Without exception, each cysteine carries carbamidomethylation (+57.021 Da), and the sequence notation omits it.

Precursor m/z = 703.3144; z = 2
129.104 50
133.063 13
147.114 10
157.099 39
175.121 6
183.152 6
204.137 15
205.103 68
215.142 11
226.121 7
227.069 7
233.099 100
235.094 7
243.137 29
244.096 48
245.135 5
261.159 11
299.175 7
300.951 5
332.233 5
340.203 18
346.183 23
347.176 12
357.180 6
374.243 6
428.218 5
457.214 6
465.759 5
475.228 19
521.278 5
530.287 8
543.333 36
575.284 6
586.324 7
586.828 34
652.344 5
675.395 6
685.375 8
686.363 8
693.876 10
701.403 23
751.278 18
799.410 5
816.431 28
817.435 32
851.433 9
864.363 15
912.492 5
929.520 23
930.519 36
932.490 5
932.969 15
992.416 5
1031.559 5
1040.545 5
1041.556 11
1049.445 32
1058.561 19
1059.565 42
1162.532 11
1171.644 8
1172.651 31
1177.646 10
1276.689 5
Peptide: DQLGQLCEDGDR (good)
Modifications: only the fixed ones
Elemental formula: C54H88N18O24S
Calculated monoisotopic mass: 1404.5940 Da
Precursor error: +14.4 ppm
Bonds covered: 7 of 11
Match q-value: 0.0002
Protein match: Probable potassium transport system protein Kup (kup, A0AAW9JWQ3)
Neutral mass: 1404.614 Da
Labelled peaks: 175.12 -> y1 | 347.18 -> y3 | 751.28 -> y6 | 864.36 -> y7 | 992.42 -> y8 | 1049.45 -> y9 | 1162.53 -> y10 | 244.10 -> b2 | 357.18 -> b3 | 227.07 -> b2-NH3
Probable co-eluting peptide: TMIELDGTPNKGK [z=2] - 147.11 -> y1 | 204.14 -> y2 | 233.10 -> b2 | 332.23 -> y3 | 346.18 -> b3 | 475.23 -> b4 | 543.33 -> y5 | 701.40 -> y7 | 816.43 -> y8 | 929.52 -> y9 | 1058.56 -> y10 | 1171.64 -> y11

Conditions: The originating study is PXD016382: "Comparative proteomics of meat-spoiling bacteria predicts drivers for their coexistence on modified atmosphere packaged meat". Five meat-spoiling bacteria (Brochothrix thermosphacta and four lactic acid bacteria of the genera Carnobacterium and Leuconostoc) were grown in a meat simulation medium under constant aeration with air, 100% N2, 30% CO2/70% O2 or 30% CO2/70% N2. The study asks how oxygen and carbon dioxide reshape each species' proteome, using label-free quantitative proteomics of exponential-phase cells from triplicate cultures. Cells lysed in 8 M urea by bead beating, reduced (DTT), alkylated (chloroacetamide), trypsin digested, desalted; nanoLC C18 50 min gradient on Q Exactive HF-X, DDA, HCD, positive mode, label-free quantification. Conditions of this sample: material: bacterial cells; medium: meat simulation medium; time: exponential growth phase. The sample was digested using trypsin. Measured on Q Exactive HF-X (HCD).